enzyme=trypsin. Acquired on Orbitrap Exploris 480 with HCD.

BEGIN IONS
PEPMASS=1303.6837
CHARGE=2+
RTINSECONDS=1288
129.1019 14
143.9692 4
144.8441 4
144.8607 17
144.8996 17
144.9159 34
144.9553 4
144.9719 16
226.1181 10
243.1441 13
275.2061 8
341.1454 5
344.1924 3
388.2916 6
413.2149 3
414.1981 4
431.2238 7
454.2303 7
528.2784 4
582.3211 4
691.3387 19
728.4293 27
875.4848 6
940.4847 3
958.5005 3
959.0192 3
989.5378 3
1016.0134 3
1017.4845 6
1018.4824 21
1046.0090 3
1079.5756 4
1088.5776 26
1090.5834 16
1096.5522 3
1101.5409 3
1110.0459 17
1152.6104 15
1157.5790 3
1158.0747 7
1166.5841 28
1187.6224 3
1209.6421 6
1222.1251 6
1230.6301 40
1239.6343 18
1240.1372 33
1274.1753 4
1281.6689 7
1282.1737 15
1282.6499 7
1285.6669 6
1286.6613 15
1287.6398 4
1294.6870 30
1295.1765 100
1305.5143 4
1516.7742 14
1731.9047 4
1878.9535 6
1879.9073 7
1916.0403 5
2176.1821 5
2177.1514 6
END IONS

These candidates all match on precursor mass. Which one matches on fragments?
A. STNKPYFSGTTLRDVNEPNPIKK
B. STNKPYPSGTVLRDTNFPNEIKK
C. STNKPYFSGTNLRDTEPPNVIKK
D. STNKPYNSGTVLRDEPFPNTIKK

B, which is STNKPYPSGTVLRDTNFPNEIKK. How many b and y ions does each candidate match? 14 for A, 21 for B, 14 for C and 14 for D.

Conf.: 0.98
What each peak is:
mz,ion
275.2061,y2
388.2916,y3
728.4293,y6
875.4848,y7
989.5378,y8
1090.5834,y9
1731.9047,y15
1916.0403,y17
958.5005,y17++
2176.1821,y19
1088.5776,y19++
1152.6104,y20++
1209.6421,y21++
431.2238,b4
528.2784,b5
691.3387,b6
1516.7742,b14
1878.9535,b17
1110.0459,b20++
1166.5841,b21++
1230.6301,b22++
129.1019,y1-H2O
1187.6224,y10-H2O
1079.5756,y19-H2O++
413.2149,b4-H2O
414.1981,b4-NH3
1101.5409,b20-NH3++
1157.5790,b21-H2O++
1158.0747,b21-NH3++
1222.1251,b22-NH3++
1294.6870,precursor-H2O++
1295.1765,precursor-NH3++
243.1441,internal-NK
341.1454,internal-PNE
344.1924,internal-TNK
454.2303,internal-PNEI
582.3211,internal-PNEIK